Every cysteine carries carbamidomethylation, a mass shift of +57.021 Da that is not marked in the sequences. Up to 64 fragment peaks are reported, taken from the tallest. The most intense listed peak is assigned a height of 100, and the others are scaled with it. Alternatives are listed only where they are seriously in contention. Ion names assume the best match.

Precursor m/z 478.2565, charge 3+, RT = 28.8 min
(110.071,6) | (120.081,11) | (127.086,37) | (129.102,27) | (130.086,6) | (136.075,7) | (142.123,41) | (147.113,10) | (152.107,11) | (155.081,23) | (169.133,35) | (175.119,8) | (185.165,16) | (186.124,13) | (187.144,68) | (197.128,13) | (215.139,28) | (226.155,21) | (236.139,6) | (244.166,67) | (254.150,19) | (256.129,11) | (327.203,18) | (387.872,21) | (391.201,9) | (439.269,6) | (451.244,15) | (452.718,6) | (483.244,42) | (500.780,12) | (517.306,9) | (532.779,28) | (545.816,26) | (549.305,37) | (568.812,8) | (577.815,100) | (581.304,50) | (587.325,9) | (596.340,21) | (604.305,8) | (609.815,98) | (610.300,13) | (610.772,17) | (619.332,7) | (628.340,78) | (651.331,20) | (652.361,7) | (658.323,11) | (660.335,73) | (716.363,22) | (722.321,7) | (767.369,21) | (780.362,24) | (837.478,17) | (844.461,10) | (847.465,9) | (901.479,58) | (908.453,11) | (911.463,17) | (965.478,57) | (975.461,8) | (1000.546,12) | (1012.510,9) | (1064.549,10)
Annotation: 127.086: GP-CO internal, 129.102: y1-H2O, 130.086: y1-NH3, 147.113: y1, 155.081: GP internal, 186.124: GK internal, 187.144: a2, 197.128: b2-H2O, 215.139: b2, 226.155: y2-H2O, 244.166: y2, 254.150: b3-H2O, 256.129: TGP internal, 327.203: b7²⁺, 387.872: y10³⁺, 391.201: y3, 451.244: y8-CH4SO²⁺, 483.244: y8²⁺, 500.780: y9-CH4SO²⁺, 532.779: y9²⁺, 549.305: y10-CH4SO²⁺, 577.815: y11-CH4SO²⁺, 581.304: y10²⁺, 587.325: y5-CH4SO, 609.815: y11²⁺, 628.340: y12-CH4SO²⁺, 658.323: PVGKEM(+15.99) internal, 660.335: y12²⁺, 716.363: y6-CH4SO, 780.362: y6, 844.461: y7-CH4SO, 901.479: y8-CH4SO, 908.453: y7, 911.463: b9-H2O, 965.478: y8, 1000.546: y9-CH4SO, 1064.549: y9
Candidates, best first:
1) ITGPVGKEM(+15.99)LM(+15.99)PK, confident
Theoretical neutral mass: 1431.7466 Da | Mass error: +0.8 ppm | Share of listed intensity explained: 76%

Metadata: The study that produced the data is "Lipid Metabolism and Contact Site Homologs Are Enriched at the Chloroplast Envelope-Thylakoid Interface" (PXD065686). The biological material was derived from Lathyrus oleraceus. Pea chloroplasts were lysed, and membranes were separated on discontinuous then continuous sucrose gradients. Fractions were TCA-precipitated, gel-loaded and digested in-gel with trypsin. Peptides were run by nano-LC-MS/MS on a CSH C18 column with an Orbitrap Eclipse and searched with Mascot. Sample details: material: chloroplast membrane fraction; extract: sucrose gradient membrane fraction, in-gel tryptic digest. Proteins were cut into peptides with trypsin. Spectrometer: Orbitrap Eclipse.